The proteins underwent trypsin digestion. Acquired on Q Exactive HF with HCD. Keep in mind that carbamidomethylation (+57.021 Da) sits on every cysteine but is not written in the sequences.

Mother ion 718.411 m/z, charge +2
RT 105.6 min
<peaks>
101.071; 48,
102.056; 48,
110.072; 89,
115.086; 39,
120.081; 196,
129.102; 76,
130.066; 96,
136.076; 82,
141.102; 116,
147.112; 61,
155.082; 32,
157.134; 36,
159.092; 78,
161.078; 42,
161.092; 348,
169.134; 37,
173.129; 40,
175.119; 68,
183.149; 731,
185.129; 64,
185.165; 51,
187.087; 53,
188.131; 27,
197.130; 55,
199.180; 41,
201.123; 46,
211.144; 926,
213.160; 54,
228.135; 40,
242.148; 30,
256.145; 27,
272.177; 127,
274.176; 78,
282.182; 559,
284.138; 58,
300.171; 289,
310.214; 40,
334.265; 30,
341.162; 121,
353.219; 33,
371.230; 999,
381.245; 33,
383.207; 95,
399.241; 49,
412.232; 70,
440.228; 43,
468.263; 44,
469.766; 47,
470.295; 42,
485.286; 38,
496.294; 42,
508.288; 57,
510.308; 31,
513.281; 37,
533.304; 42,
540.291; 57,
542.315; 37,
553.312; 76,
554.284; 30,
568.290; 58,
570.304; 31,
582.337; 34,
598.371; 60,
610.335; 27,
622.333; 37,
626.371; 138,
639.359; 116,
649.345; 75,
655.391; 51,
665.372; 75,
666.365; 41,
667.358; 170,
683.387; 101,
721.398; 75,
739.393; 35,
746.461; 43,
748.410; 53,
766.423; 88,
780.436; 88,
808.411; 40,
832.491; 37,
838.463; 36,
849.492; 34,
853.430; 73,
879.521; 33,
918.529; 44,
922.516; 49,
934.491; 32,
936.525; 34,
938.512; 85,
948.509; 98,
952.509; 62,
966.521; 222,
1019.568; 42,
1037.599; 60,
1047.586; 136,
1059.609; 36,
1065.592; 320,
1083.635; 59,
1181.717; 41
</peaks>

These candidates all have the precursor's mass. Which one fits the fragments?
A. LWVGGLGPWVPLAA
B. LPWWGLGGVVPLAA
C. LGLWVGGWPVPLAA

Candidate A, LWVGGLGPWVPLAA. How many b and y ions does each candidate match? 12 for A, 7 for B and 8 for C.

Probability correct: 99%
Peak annotations: 159.092 W immonium; 161.092 y2; 228.135 int. GGL; 272.177 a2; 274.176 y3; 282.182 int. PLA; 300.171 b2; 310.214 int. VPL; 341.162 int. GPW; 353.219 y4-H2O; 371.230 y4; 383.207 int. PWV; 399.241 b3; 440.228 int. GPWV; 470.295 y5; 485.286 a5; 496.294 int. WVPL; 513.281 b5; 598.371 a6; 626.371 b6; 655.391 a7; 665.372 b7-H2O; 683.387 b7; 780.436 b8; 948.509 b9-H2O; 966.521 b9; 1037.599 a10; 1047.586 b10-H2O; 1065.592 b10